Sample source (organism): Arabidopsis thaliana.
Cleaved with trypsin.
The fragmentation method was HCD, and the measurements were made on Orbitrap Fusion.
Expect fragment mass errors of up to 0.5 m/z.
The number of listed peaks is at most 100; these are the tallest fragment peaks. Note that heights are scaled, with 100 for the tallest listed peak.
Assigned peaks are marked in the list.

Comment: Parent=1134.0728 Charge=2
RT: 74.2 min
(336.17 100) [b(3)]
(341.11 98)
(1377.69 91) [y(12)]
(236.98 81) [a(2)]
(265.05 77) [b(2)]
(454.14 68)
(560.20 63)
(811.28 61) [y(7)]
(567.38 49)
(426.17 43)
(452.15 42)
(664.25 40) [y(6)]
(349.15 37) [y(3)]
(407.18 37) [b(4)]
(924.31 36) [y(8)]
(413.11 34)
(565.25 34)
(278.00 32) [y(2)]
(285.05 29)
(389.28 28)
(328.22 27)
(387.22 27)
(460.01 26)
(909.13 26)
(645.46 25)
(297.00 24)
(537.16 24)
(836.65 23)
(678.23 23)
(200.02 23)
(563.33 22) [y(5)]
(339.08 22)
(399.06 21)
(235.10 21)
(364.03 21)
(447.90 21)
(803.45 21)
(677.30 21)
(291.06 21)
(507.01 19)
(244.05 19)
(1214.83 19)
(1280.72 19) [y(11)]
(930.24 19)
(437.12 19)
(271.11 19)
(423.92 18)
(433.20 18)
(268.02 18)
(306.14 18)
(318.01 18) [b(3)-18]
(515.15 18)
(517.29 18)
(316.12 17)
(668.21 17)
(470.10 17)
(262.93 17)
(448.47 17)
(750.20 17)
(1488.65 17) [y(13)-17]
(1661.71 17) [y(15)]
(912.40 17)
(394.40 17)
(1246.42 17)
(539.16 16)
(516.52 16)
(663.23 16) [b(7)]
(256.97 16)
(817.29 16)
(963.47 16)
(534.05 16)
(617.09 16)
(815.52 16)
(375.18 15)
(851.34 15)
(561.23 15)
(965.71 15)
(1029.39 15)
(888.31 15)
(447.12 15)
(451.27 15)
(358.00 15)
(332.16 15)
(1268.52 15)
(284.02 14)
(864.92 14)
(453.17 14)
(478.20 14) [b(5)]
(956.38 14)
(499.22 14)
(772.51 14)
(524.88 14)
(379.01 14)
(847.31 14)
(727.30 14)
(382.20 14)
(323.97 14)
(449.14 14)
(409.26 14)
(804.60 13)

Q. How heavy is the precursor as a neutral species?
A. The expression (m/z − 1.00728) × 2 evaluates to 2266.131 Da.

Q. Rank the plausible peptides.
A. TYAAAQGVQPDQIIFTDVAMK
Match confidence: secure, 99%

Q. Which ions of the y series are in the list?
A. y2, y3, y5, y6, y7, y8, y11, y12 and y15.

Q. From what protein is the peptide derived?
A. Probable UDP-N-acetylglucosamine--peptide N-acetylglucosaminyltransferase SEC (SEC, Q9M8Y0), residues 815 to 835 (not unique: other genes encoding it, 3).